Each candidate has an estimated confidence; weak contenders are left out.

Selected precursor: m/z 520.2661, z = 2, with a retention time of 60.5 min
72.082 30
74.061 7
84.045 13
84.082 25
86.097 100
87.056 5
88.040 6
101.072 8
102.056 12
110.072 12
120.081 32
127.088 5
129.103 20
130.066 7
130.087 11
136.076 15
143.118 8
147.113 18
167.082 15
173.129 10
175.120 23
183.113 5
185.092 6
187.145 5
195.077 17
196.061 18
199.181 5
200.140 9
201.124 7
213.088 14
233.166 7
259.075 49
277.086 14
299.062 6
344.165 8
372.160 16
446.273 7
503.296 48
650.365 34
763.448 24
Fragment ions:
175.12,y1
446.27,y4
503.30,y5
650.37,y6
763.45,y7
277.09,b2
213.09,b2-CH4SO
259.08,b2-H2O
372.16,b3-H2O
102.06,a1
173.13,internal-SL-CO
183.11,internal-SL-H2O
201.12,internal-SL
84.05,E-H2O immonium
86.10,L/I immonium
120.08,F immonium
Call: EM(+15.99)LFGSLAR
Chance of being right: 0.99
Next best: n/a
Share of listed intensity explained: 60%
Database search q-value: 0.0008
Protein match: Nardilysin (NRDC, O43847)
Precursor neutral mass: 1038.518 Da

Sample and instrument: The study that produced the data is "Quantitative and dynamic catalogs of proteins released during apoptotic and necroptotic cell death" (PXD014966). The biological source of the sample is Homo sapiens. Sample details: time: 3 h; method: label-free. Enzyme: trypsin. Fragmentation technique: HCD.